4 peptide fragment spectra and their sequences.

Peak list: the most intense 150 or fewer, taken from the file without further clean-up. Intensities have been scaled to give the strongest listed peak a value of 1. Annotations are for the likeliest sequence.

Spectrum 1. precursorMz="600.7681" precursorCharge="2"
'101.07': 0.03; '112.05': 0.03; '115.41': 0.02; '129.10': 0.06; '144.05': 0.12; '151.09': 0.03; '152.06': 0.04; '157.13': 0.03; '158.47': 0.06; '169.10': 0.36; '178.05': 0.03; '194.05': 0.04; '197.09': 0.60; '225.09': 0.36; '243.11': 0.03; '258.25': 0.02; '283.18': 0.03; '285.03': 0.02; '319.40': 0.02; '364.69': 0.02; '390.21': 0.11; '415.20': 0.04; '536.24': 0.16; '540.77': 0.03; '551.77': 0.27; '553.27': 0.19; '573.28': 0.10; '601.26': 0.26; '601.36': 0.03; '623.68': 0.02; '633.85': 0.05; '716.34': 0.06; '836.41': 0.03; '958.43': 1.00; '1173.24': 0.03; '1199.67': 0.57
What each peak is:
- Q immonium, 101.07
- b(2)-H2O, 225.09
- NQ internal, 243.11
- y(4), 390.21
- y(5)-NH3, 536.24
- y(5), 553.27
- y(6), 716.34
- y(8), 958.43
Best candidate: (+42.01)-AENQYYGTGR
Certainty: probable

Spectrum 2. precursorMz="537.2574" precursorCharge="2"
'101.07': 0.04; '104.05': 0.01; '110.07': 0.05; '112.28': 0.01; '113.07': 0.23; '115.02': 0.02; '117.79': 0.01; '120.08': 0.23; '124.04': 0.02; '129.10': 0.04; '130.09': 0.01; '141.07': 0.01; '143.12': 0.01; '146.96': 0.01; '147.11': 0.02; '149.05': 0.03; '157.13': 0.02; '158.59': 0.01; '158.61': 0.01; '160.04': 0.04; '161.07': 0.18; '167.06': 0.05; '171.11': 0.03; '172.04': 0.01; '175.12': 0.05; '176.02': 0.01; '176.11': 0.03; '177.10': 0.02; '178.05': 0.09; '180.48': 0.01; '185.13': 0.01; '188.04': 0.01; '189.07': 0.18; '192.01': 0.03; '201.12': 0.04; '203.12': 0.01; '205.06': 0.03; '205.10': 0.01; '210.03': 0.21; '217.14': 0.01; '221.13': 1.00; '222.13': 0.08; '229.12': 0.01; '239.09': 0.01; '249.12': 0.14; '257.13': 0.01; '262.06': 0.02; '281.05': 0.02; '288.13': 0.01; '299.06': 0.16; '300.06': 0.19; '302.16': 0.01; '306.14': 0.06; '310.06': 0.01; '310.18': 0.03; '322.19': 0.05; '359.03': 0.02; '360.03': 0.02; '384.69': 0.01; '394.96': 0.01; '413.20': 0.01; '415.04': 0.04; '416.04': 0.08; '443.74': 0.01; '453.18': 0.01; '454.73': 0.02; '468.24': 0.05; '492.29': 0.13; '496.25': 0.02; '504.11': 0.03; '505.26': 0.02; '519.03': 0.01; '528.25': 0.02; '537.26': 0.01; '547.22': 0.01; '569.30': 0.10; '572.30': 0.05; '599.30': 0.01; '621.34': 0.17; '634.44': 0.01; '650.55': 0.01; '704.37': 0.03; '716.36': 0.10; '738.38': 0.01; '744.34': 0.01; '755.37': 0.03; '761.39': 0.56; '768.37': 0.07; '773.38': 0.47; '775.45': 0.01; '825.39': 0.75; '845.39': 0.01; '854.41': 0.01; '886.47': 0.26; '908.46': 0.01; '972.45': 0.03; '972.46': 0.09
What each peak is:
- M immonium, 104.05
- F immonium, 120.08
- GL-CO internal, 143.12
- GL internal, 171.11
- y(1), 175.12
- FG-CO internal, 177.10
- GM(+15.99) internal, 205.06
- FG internal, 205.10
- a(2), 221.13
- a(2) 13C, 222.13
- b(2), 249.12
- b(3)-H2O, 288.13
- b(3), 306.14
- y(2), 322.19
- y(6)++, 384.69
- y(7)++, 413.20
- b(4), 453.18
- y(4), 492.29
- precursor-CH4SO++, 505.26
- precursor-H2O++, 528.25
- precursor++, 537.26
- y(5), 621.34
- y(6)-CH4SO, 704.37
- y(7)-CH4SO, 761.39
- y(6), 768.37
- y(7), 825.39
- y(8), 972.46
Best candidate: TFGM(+15.99)EGLFR
Certainty: confident

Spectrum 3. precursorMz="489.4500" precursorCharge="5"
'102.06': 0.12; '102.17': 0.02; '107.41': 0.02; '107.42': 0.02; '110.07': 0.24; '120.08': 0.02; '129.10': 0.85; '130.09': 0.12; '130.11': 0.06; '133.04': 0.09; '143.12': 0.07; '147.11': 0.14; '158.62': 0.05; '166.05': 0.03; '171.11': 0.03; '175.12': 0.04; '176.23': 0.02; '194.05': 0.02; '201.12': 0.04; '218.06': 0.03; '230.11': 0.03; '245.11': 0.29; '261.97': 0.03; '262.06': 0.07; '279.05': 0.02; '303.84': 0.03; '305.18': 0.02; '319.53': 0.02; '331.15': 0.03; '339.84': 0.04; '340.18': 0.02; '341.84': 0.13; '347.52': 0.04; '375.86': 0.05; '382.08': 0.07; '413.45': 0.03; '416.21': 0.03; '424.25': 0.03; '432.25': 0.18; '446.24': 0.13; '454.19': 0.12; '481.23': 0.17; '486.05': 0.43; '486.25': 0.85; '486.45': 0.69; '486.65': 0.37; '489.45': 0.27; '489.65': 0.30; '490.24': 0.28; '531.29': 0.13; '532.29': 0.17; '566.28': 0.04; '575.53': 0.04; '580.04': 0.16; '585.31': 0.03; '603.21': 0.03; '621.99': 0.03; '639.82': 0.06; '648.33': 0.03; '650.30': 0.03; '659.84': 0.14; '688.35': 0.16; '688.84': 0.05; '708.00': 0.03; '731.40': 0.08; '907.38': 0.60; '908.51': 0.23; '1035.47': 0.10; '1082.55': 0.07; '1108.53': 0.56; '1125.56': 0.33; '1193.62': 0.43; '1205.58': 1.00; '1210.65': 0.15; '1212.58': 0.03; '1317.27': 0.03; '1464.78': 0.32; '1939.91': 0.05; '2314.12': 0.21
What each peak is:
- E immonium, 102.06
- H immonium, 110.07
- F immonium, 120.08
- y(1)-H2O, 129.10
- y(1)-NH3, 130.09
- y(1)-H2O 13C, 130.11
- C(cam) immonium, 133.04
- GI-CO internal, 143.12
- y(1), 147.11
- GI internal, 171.11
- C(+57.02)G internal, 218.06
- y(3), 305.18
- b(9)+++, 375.86
- y(4)-H2O, 416.21
- b(7)-NH3++, 446.24
- y(8)++, 454.19
- precursor-NH3^5, 486.05
- precursor-NH3^5 13C, 486.25
- precursor-NH3^5 13C2, 486.45
- precursor-NH3^5 13C3, 486.65
- precursor^5, 489.45
- precursor^5 13C, 489.65
- y(10)-NH3++, 566.28
- PC(+57.02)SEE internal, 603.21
- b(11)-NH3++, 639.82
- b(11)++, 648.33
- y(6), 650.30
- y(12)++, 659.84
- y(13)++, 688.35
- y(13)++ 13C, 688.84
- y(8), 907.38
- b(7), 908.51
- y(9), 1035.47
- b(9)-NH3, 1108.53
- b(9), 1125.56
- y(11), 1205.58
Best candidate: KIRFPEHC(+57.02)GIGIKPC(+57.02)SEEGTK
Certainty: confident

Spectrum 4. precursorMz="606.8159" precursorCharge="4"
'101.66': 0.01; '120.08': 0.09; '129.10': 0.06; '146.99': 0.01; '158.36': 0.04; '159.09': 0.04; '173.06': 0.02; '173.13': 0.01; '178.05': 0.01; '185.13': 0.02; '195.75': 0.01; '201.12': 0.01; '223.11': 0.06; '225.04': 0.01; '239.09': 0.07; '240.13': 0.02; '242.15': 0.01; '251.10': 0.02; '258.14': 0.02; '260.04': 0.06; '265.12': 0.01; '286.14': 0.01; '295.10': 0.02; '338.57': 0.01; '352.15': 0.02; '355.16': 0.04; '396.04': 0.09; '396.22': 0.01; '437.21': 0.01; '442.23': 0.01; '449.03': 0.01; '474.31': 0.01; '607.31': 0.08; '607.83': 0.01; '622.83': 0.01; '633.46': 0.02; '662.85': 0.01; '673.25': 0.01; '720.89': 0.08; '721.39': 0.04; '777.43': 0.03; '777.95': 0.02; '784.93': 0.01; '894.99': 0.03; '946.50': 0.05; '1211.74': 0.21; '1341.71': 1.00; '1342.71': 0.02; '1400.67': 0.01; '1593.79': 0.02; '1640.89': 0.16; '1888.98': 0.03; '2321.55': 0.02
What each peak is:
- F immonium, 120.08
- y(1)-H2O, 129.10
- b(2), 173.06
- IS-CO internal, 173.13
- AL internal, 185.13
- IS internal, 201.12
- SY-CO internal, 223.11
- ALG internal, 242.15
- SY internal, 251.10
- a(3), 258.14
- b(3), 286.14
- SYT internal, 352.15
- b(4)-H2O, 355.16
- PNAL internal, 396.22
- y(11)++, 622.83
- y(12)-NH3++, 662.85
- y(13)++, 720.89
- y(14)++, 777.43
- y(8), 946.50
- y(12), 1341.71
- y(12) 13C, 1342.71
- y(15), 1640.89
- y(17), 1888.98
Best candidate: DGISYTFSIVPNALGKDDEVRK
Certainty: probable

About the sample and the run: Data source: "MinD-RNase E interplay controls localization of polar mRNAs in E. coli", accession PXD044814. Sample from Escherichia coli. Protease used: trypsin. MS/MS acquired on Q Exactive Plus. Multiply charged fragments may be listed at their singly charged m/z, since the data were charge-deconvoluted.